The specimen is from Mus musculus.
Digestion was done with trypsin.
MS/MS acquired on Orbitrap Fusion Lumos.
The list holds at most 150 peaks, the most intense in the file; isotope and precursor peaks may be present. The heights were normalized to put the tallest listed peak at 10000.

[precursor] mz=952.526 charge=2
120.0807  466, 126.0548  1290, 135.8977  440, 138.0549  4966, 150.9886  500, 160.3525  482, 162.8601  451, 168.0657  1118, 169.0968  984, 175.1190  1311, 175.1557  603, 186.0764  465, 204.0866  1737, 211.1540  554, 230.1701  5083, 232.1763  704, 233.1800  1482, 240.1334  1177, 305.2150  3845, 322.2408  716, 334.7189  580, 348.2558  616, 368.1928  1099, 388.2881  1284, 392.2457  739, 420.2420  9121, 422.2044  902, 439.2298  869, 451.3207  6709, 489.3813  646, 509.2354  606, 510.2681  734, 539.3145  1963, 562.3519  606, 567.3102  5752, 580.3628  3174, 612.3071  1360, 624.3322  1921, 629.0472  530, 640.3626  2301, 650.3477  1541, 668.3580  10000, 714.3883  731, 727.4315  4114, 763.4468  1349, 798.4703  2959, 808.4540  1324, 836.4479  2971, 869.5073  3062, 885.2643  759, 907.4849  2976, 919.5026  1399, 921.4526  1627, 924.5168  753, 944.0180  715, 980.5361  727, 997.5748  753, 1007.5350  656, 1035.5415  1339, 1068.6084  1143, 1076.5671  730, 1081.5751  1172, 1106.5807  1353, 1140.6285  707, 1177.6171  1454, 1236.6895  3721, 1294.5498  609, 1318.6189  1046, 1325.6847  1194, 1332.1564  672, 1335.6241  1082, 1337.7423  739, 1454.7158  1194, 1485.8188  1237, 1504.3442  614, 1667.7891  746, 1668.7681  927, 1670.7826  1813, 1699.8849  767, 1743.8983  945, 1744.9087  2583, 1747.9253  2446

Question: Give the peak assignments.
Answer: y1 +K[+304.2071] 451.32 | y2 +Q[+0.9840] 580.36 | y3 +F 727.43 | y4 +A 798.47 | y5 +A 869.51 | y7 +AQ 1068.61 | y9 +PA 1236.69 | y10 +T 1337.74 | b1 +[+304.2071]-D 420.24 | b2 +F 567.31 | b3 +T 668.36 | b5 +PA 836.45 | b6 +A 907.48 | b7 +Q 1035.54 | b8 +A 1106.58 | b9 +A 1177.62 | y2-H2O 562.35 | y6-NH3 980.54 | b3-H2O 650.35 | a1 392.25 | a2 539.31 | a3 640.36 | a5 808.45 | prec-NH3++ 944.02 | int PA 169.10 | int PAA 240.13 | int PAAQ 368.19 | int PAAQA 439.23 | int PAAQAA 510.27 | imm F 120.08 | cleaved tag 305.22

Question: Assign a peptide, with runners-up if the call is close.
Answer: [+304.2071]-DFTPAAQAAFQ[+0.9840]K[+304.2071]
P(correct): 0.99

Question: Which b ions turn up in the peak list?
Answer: b1, b2, b3, b5, b6, b7, b8 and b9.

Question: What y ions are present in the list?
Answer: y1, y2, y3, y4, y5, y7, y9 and y10.